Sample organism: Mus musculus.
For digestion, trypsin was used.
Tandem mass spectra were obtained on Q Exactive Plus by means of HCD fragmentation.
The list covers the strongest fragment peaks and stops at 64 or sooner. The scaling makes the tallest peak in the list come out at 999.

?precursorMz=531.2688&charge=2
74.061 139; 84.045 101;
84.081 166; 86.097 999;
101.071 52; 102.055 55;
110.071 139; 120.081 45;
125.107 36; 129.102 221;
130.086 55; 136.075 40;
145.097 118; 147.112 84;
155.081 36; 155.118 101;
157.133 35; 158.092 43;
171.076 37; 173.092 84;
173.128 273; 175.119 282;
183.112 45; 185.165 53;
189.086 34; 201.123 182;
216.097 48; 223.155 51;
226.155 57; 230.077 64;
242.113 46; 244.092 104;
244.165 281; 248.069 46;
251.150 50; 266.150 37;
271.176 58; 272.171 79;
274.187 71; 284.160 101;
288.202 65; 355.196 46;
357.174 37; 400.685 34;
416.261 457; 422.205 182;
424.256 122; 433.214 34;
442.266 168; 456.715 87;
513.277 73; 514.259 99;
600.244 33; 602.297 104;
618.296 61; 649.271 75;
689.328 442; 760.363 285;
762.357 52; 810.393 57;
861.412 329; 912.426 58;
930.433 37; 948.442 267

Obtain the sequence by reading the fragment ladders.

The precursor has m/z 531.2688 and charge 2+, which gives a neutral mass of 1060.523 Da.

With water plus a proton (19.018) as the starting point, the y ladder from the C-terminus reads:
y1 147.112: +128.094 = K
y2 244.165: +97.053 = P
y4 442.266: +198.101 = a gap, perhaps P + T
y5 602.297: +160.031 = C(+57.02)
y6 689.328: +87.031 = S
y7 760.363: +71.035 = A
y8 861.412: +101.049 = T
y9 948.442: +87.030 = S
Whole peptide (MH+) minus the last y ion: 113.09 = L/I

Partial sequence: LSTASC[+57.0215]<gap 198.101>PK. Any L could be I.

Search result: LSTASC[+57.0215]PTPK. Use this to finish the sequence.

The gap of 198.101 is PT, calculated 198.100.
Calculated mass 1060.522 Da; observed 1060.523 Da.

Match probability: 99%
Labelled peaks:
imm. L/I 86.097
y6 689.328
y8 861.412
y7 760.363
y2 244.165
a2 173.128
y9 948.442
y1-H2O 129.102
b2 201.123
y8-H2O++ 422.205
y4 442.266
imm. K-NH3 84.081
imm. T 74.061
y4-H2O 424.256
internal-TA-CO 145.097
y5 602.297
b3-H2O 284.160
internal-TA 173.092
y1 147.112
y2-H2O 226.155
y1-NH3 130.086
b4-H2O 355.196
internal-SC[+57.0215] 248.069
b2-H2O 183.112
internal-ST-H2O 171.076
y9-H2O 930.433
internal-TA-H2O 155.081
internal-ST 189.086